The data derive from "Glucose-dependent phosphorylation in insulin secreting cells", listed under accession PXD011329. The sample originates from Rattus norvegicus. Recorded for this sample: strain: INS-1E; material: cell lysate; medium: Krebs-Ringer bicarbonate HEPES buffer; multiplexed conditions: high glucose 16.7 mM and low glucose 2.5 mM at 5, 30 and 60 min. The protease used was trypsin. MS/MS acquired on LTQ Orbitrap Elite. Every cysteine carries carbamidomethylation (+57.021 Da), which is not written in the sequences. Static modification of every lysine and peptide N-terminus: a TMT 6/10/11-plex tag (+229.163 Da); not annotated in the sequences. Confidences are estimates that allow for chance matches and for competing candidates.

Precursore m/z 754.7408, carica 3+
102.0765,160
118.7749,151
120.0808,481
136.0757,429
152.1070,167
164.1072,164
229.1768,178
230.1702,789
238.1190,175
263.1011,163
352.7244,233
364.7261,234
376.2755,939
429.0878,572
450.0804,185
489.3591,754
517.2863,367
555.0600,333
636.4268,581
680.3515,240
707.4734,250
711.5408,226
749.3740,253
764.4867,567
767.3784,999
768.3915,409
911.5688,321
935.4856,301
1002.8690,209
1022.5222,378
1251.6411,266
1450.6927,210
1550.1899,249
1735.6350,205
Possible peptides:
  ASEYSPASLDTFGAFLK [99%]
Mods: only the fixed ones | Error: +0.9 ppm | Bond coverage: 10 of 16 | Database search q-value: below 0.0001 | Measured neutral mass: 2261.201 Da | Residues the ladder does not order: A1-E3, P6-A7, S8-T11
Ions assigned: 376.2755 [y1] | 489.3591 [y2] | 636.4268 [y3] | 707.4734 [y4] | 764.4867 [y5] | 911.5688 [y6] | 517.2863 [b3] | 680.3515 [b4] | 767.3784 [b5] | 935.4856 [b7] | 749.3740 [b5-H2O] | 120.0808 [imm F] | 136.0757 [imm Y] | 230.1702 [whole tag]